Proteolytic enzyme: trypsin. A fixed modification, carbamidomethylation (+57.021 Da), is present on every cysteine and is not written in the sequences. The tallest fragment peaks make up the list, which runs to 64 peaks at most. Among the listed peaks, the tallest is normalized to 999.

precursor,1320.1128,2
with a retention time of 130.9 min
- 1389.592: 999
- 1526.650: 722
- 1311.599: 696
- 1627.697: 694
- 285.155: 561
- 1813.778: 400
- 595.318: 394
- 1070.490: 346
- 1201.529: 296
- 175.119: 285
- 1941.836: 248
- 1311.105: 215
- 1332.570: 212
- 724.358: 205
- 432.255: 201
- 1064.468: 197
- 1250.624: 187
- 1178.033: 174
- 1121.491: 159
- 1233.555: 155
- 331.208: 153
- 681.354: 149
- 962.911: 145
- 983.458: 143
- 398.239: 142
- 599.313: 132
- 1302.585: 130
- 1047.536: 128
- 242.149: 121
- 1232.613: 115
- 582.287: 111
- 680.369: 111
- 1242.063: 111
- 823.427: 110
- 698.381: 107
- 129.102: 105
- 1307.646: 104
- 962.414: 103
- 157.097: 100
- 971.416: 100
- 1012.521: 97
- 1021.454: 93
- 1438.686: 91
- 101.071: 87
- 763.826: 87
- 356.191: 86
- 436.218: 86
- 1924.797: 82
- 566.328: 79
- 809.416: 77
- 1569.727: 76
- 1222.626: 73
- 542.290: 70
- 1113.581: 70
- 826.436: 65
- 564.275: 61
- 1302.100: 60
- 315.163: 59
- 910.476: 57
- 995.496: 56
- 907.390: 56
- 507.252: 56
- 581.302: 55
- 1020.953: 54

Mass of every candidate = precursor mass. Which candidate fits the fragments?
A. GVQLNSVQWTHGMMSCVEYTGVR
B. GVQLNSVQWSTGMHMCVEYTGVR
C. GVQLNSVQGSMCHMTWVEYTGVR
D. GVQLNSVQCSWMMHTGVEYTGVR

A; GVQLNSVQWTHGMMSCVEYTGVR. Looking at matched b and y ions, we get 34 for A, 24 for B, 21 for C and 21 for D.

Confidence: 99%
Peak annotations: y12 1389.592 | y13 1526.650 | prec-NH3^2 1311.599 | y14 1627.697 | b3 285.155 | y15 1813.778 | y5 595.318 | y9 1070.490 | y10 1201.529 | y1 175.119 | y16 1941.836 | prec-H2O^2 1311.105 | y11 1332.570 | y6 724.358 | y4 432.255 | y18^2 1064.468 | b11 1250.624 | y20^2 1178.033 | y19^2 1121.491 | y21-NH3^2 1233.555 | y3 331.208 | b7-NH3 681.354 | y16-NH3^2 962.911 | y8 983.458 | b4 398.239 | b6 599.313 | internal QL 242.149 | b11-H2O 1232.613 | b6-NH3 582.287 | b7-H2O 680.369 | y21^2 1242.063 | y7 823.427 | b7 698.381 | a2 129.102 | b12 1307.646 | y16-H2O^2 962.414 | b2 157.097 | y16^2 971.416 | b9 1012.521 | y17^2+i 1021.454 | b13 1438.686 | imm. Q 101.071 | y13^2 763.826 | internal QLN 356.191 | y16-NH3 1924.797 | b8-NH3 809.416 | b14 1569.727 | a11 1222.626 | b8 826.436 | internal LNS 315.163 | b9-NH3 995.496 | y15^2 907.390 | b6-H2O 581.302 | y17^2 1020.953